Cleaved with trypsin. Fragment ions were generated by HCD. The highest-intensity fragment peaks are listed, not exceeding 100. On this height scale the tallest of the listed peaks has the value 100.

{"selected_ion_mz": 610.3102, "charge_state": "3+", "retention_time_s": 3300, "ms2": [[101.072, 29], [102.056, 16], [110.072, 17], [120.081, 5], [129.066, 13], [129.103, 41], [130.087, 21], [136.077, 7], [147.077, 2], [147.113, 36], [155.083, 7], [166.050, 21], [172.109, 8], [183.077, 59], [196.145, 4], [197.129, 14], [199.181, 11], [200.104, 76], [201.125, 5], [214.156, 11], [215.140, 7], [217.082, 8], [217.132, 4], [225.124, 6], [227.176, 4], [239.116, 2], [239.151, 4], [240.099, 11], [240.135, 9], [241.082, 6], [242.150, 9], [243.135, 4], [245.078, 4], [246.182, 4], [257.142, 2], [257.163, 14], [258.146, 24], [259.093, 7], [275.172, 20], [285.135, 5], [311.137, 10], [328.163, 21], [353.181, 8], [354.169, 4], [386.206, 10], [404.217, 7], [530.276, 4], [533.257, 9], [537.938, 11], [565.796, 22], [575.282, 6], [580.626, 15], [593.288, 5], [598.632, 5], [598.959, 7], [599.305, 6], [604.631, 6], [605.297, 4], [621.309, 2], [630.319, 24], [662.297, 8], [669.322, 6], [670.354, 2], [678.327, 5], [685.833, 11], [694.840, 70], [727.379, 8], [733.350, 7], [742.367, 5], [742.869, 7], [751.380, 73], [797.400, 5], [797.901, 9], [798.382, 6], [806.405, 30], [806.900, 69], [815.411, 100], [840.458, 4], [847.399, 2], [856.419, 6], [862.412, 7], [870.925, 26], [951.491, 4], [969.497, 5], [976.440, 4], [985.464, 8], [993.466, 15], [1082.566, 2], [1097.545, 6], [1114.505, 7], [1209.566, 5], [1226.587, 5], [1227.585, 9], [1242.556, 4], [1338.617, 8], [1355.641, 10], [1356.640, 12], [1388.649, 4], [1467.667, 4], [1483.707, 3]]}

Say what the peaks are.
imm. Q at 101.072; imm. E at 102.056; y1-H2O at 129.103; y1-NH3 at 130.087; y1 at 147.113; a2 at 172.109; b2-NH3 at 183.077; b2 at 200.104; int(QL-CO) at 214.156; int(LE-CO) at 215.140; int(LE-H2O) at 225.124; int(EE-H2O) at 241.082; int(QL) at 242.150; int(LE) at 243.135; y2-H2O at 257.163; y2-NH3 at 258.146; int(EE) at 259.093; y2 at 275.172; b3-NH3 at 311.137; b3 at 328.163; y3-H2O at 386.206; y3 at 404.217; y8 2+ at 530.276; y4 at 533.257; y9 2+ at 565.796; p-NH3 3+ at 604.631; y10-H2O 2+ at 621.309; y10 2+ at 630.319; y5 at 662.297; y11-H2O 2+ at 685.833; y11 2+ at 694.840; y12-NH3 2+ at 742.869; y12 2+ at 751.380; y13-H2O 2+ at 806.405; y13-NH3 2+ at 806.900; y13 2+ at 815.411; y14-NH3 2+ at 870.925

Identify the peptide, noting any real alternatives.
AQQLEEARLQEEEQK
Assignment confidence: confident, 99%